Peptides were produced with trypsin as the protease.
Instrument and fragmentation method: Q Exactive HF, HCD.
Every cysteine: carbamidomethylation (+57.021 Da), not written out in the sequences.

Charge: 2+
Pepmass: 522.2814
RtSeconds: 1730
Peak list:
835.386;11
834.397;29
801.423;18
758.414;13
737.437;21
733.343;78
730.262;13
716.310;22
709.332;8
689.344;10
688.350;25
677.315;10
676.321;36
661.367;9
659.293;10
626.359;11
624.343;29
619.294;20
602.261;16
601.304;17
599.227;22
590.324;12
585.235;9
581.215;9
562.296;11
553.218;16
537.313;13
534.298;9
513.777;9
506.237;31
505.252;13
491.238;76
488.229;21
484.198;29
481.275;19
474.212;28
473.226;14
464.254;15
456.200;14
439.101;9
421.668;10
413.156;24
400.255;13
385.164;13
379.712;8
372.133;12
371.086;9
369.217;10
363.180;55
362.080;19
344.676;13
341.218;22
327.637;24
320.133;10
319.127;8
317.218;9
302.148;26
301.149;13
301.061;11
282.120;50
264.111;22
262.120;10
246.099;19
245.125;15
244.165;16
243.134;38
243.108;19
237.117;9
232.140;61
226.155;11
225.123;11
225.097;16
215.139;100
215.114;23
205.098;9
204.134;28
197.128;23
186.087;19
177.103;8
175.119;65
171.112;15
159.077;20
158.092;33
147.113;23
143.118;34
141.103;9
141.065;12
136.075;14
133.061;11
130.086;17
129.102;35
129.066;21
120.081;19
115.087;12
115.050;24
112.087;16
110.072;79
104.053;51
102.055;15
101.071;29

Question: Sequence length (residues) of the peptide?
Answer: Residue count: 9.

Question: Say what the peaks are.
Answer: 147.11: y1 +K, 204.13: y2 +G, 317.22: y3 +I, 464.25: y4 +M(ox), 688.35: y6 +SH, 344.68: y6(2+), 801.42: y7 +L, 243.13: b2 +EL, 129.10: y1-H2O, 130.09: y1-NH3, 400.26: y4-CH4SO, 537.31: y5-CH4SO, 624.34: y6-CH4SO, 225.12: b2-H2O, 562.30: b5-H2O, 709.33: b6-H2O, 102.06: a1, 215.14: a2, 372.13: internal SHM(ox), 104.05: imm(M), 110.07: imm(H)

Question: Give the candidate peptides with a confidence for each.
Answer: ELLSHM(ox)IGK
How sure: 0.99

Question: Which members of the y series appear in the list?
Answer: y1, y2, y3, y4, y6 and y7.

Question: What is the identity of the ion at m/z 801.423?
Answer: m/z 801.423 is identified as y7, representing the last 7 residues (LSHMIGK), charge 1+.

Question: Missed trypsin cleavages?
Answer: Missed cleavages: none.